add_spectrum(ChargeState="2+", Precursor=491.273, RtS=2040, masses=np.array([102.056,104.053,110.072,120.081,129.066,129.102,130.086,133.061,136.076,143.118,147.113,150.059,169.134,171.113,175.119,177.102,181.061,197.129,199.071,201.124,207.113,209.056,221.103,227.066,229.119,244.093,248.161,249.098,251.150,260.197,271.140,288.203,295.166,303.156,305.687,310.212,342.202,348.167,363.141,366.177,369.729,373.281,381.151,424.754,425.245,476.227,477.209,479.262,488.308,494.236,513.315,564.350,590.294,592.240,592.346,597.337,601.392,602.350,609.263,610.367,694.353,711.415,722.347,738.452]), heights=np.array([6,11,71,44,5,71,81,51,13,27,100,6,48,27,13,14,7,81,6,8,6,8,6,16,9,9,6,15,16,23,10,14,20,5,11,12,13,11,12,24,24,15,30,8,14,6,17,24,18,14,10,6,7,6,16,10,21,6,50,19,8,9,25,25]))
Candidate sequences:
* DQHLDLLK: confident, 99%
Formula: C43H72N12O14 | Theoretical neutral mass: 980.5291 Da | Intensity explained: 57% | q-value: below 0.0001 | Taxon: Homo sapiens | Termini: one end was not made by the enzyme
Explained peaks: 147.113 = y1+, 260.197 = y2+, 373.281 = y3+, 488.308 = y4+, 601.392 = y5+, 738.452 = y6+, 369.729 = y6++, 244.093 = b2+, 381.151 = b3+, 494.236 = b4+, 609.263 = b5+, 722.347 = b6+, 129.102 = y1-H2O+, 130.086 = y1-NH3+, 424.754 = y7-H2O++, 425.245 = y7-NH3++, 227.066 = b2-NH3+, 363.141 = b3-H2O+, 476.227 = b4-H2O+, 477.209 = b4-NH3+, 592.240 = b5-NH3+, 694.353 = a6+, 201.124 = internal LD-CO, 229.119 = internal LD, 251.150 = internal HL, 342.202 = internal LDL, 366.177 = internal HLD, 479.262 = internal HLDL, 110.072 = H immonium

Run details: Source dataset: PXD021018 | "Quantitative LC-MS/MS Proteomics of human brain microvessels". The sample was taken from Homo sapiens. Conditions of this sample: material: brain microvessels; extract: tryptic peptides (FASP). Protease: trypsin. Measured on Q Exactive HF (HCD).